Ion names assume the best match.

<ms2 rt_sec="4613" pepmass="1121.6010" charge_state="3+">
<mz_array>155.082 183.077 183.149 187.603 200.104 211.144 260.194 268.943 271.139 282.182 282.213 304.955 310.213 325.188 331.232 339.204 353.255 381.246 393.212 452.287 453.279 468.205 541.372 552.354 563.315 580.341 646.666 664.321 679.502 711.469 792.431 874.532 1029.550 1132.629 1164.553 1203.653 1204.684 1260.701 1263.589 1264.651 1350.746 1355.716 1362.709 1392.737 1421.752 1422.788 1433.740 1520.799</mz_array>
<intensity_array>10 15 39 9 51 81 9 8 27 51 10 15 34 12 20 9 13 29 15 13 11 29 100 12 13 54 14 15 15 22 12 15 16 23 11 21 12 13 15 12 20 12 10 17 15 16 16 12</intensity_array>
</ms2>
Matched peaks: 541.372 is y5+, 211.144 is internal PL, 580.341 is b6+, 200.104 is b2+, 183.149 is internal PL-CO, 468.205 is internal PGTPD, 381.246 is internal APLV, 271.139 is b3+, 1132.629 is y10+, 711.469 is y7+, 1203.653 is y11+, 1350.746 is y12+, 331.232 is y3+, 1029.550 is b11-H2O+, 1421.752 is y13+, 183.077 is b2-NH3+, 874.532 is y8+, 563.315 is b6-NH3+, 1264.651 is y24++, 1520.799 is y14+, 453.279 is internal PVKGA, 155.082 is internal PG, 260.194 is y2+
Possible peptides:
1. AQAPLVPGTPDPVKGADEVVAFAEEYGLPIAIK	0.90
Modified residues: none; Molecular formula: C155H244N36O47; Calculated mass: 3361.7810 Da; Mass error: +0.1 ppm; Intensity explained: 63%; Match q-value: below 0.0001; Protein: Biotin-dependent acyl-coenzyme A carboxylase alpha3 subunit (accA3, P96890); Protein positions: 136-168; Organism: Mycobacterium tuberculosis

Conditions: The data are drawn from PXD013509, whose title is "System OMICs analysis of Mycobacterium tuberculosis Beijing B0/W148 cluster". Origin (species): Mycobacterium tuberculosis. Cells grown statically in Middlebrook 7H9 with OADC, bead-beating lysis, SDS/DTT, 1D SDS-PAGE, in-gel trypsin digestion (fractionated or total load), C18 cleanup; nano-LC C18 with Q Exactive HF, data-dependent top-25 HCD. Conditions of this sample: material: cells; medium: Middlebrook 7H9 with OADC; extract: whole-cell lysate, in-gel trypsin digest. The protease here was trypsin.